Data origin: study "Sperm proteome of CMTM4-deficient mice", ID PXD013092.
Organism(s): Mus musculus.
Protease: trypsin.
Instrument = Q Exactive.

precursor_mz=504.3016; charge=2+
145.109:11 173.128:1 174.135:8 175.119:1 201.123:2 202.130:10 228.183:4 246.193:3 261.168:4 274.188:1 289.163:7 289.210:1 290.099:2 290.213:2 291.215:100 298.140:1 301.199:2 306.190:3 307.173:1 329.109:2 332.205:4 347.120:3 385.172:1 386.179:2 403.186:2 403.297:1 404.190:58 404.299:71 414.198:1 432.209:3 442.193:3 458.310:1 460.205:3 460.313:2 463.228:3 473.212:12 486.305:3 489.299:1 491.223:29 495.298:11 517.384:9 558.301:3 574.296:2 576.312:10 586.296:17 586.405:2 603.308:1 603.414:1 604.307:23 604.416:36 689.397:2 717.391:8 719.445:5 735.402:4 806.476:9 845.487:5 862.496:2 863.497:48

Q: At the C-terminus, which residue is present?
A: K (lysine).

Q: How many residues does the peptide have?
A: Residue count: 7.

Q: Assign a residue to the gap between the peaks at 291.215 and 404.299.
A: gap=113.084; residue=leucine or isoleucine (L/I); residue mass=113.084

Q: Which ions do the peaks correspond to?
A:
291.215 y1
404.299 y2
517.384 y3
604.416 y4
719.445 y5
806.476 y6
202.130 b1
289.163 b2
404.190 b3
491.223 b4
604.307 b5
717.391 b6
274.188 y1-NH3
586.405 y4-H2O
386.179 b3-H2O
473.212 b4-H2O
586.296 b5-H2O
174.135 a1
261.168 a2
463.228 a4
576.312 a5
689.397 a6
495.298 precursor-H2O^2
173.128 int(SL-CO)
201.123 int(SL)
290.099 int(SDS)
403.186 int(SDSL)
145.109 cleaved tag

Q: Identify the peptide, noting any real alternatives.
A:
  (itraq4)-GSDSLIK(itraq4) (confident, 98%)

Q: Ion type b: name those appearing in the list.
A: b1, b2, b3, b4, b5 and b6.